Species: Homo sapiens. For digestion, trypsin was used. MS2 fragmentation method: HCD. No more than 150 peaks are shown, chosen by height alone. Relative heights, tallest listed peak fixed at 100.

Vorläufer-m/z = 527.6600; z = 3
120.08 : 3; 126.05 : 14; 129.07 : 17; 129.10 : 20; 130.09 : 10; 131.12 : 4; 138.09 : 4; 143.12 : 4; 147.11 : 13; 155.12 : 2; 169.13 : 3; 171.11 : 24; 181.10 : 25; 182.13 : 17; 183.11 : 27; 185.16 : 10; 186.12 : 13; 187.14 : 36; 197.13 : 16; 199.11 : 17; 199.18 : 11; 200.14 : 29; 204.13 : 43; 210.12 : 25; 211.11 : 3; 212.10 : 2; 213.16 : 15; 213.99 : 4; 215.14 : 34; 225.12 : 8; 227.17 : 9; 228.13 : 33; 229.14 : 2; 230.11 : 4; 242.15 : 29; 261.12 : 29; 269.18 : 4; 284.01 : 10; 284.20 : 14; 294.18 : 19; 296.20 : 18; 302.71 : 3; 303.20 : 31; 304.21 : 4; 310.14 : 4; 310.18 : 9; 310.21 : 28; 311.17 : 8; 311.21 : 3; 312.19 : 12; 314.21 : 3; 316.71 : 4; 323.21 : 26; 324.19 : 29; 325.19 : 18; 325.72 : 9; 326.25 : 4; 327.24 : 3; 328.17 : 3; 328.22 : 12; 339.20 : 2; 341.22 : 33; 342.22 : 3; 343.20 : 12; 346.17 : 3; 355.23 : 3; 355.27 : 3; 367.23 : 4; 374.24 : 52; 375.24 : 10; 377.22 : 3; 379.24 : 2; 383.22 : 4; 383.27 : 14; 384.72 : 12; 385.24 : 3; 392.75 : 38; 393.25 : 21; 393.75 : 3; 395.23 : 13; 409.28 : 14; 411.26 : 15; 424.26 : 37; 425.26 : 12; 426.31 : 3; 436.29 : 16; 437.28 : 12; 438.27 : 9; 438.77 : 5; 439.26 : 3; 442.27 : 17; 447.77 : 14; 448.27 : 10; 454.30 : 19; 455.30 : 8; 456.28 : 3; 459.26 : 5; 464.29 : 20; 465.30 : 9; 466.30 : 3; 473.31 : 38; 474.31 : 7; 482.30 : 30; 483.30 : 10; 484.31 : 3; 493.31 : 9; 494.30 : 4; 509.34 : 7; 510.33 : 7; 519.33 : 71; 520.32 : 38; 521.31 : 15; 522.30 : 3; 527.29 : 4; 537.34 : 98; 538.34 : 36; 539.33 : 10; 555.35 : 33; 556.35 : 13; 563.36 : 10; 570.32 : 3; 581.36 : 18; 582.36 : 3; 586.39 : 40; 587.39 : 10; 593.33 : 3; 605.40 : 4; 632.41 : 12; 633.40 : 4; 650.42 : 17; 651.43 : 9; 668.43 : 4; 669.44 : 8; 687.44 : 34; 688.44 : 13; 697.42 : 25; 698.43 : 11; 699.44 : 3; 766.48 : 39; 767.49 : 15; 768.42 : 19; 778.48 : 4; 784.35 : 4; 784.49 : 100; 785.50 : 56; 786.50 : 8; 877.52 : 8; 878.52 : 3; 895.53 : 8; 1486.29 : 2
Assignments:
- y1-H2O+, 129.10
- y1-NH3+, 130.09
- VA-CO internal, 143.12
- y1+, 147.11
- VA internal, 171.11
- PT-H2O internal, 181.10
- VI-CO internal, 185.16
- y2-H2O+, 186.12
- LT-CO internal, 187.14
- LT-H2O internal, 197.13
- PT internal, 199.11
- IL-CO internal, 199.18
- a2+, 200.14
- y2+, 204.13
- b2-H2O+, 210.12
- b2-NH3+, 211.11
- VI internal, 213.16
- LT internal, 215.14
- IL internal, 227.17
- b2+, 228.13
- b2+ iso1, 229.14
- LVA internal, 284.20
- PTL-H2O internal, 294.18
- TLV-H2O internal, 296.20
- y3+, 303.20
- y3+ iso1, 304.21
- ILT-H2O internal, 310.21
- ILT-H2O internal iso1, 311.21
- PTL internal, 312.19
- TLV internal, 314.21
- b3-H2O+, 323.21
- b3-NH3+, 324.19
- ILT internal, 328.22
- b3+, 341.22
- b3+ iso1, 342.22
- y4+, 374.24
- y4+ iso1, 375.24
- LVAV internal, 383.27
- TLVA internal, 385.24
- y8++, 392.75
- y8++ iso1, 393.25
- y8++ iso2, 393.75
- PTLV internal, 411.26
- a4+, 426.31
- b4-H2O+, 436.29
- b4+, 454.30
- b4+ iso1, 455.30
- y5-NH3+, 456.28
- y5+, 473.31
- y5+ iso1, 474.31
- PTLVA internal, 482.30
- PTLVA internal iso1, 483.30
- PTLVA internal iso2, 484.31
- b5-H2O+, 537.34
- b5-H2O+ iso1, 538.34
- b5+, 555.35
- b5+ iso1, 556.35
- PTLVAV internal, 581.36
- PTLVAV internal iso1, 582.36
- y6+, 586.39
- y6+ iso1, 587.39
- b6-H2O+, 650.42
- b6-H2O+ iso1, 651.43
- b6+, 668.43
- y7-H2O+, 669.44
- y7+, 687.44
- y7+ iso1, 688.44
- y8-H2O+, 766.48
- y8-H2O+ iso1, 767.49
- y8+, 784.49
- y8+ iso1, 785.50
- y8+ iso2, 786.50
- y9-H2O+, 895.53
Peptide: QVILTLQ(+0.98)PTLVAVGK
Est. probability: 55%
Next best: QVILTLQPTLVAVGK picked at isotope +1, 45%
Deamidation and a 13C precursor both add about 1 Da.
Protein's organism: Homo sapiens
Observed mass: 1579.958 Da